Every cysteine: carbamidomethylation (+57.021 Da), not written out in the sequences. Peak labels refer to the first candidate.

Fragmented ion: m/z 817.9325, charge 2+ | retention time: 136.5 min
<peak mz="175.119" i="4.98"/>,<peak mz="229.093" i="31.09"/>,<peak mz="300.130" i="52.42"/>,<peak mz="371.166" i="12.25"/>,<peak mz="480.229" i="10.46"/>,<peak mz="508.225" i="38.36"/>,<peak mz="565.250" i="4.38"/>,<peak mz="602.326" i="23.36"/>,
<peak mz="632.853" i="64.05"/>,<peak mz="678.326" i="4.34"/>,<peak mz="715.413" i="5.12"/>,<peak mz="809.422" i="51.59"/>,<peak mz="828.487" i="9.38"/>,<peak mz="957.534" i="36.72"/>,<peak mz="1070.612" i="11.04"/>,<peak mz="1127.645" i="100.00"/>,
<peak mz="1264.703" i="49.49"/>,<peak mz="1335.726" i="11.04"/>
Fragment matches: 175.119 -> y1+ +R; 602.326 -> y5+; 715.413 -> y6+ +I; 828.487 -> y7+ +I; 957.534 -> y8+ +E; 1070.612 -> y9+ +I; 1127.645 -> y10+ +G; 1264.703 -> y11+ +H; 632.853 -> y11++; 1335.726 -> y12+ +A; 229.093 -> b2+ +NN; 300.130 -> b3+ +A; 371.166 -> b4+ +A; 508.225 -> b5+ +H; 565.250 -> b6+ +G; 678.326 -> b7+ +I; 480.229 -> a5+; 809.422 -> parent-NH3++
Rank 1: NNAAHGIEIIGEQLR [very strong, 99%]
Modifications: none; Molecular formula: C69H115N23O23; Calculated mass: 1633.8536 Da; Precursor error: -1.9 ppm; Matched intensity: 100%; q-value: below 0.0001; Protein match: Ketol-acid reductoisomerase (NADP(+)) (ilvC, Q88DZ0); Position in protein: 307-321; Organism: Pseudomonas putida

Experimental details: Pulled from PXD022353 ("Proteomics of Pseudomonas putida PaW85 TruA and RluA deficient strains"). This one is from Pseudomonas putida KT2440. Sample details: strain: PaW85 (KT2440 isogenic); material: whole cells; genotype: truA deletion; medium: M9 glucose + casamino acids; time: mid-log phase. Proteolysis was carried out with trypsin. Spectra from LTQ Orbitrap XL.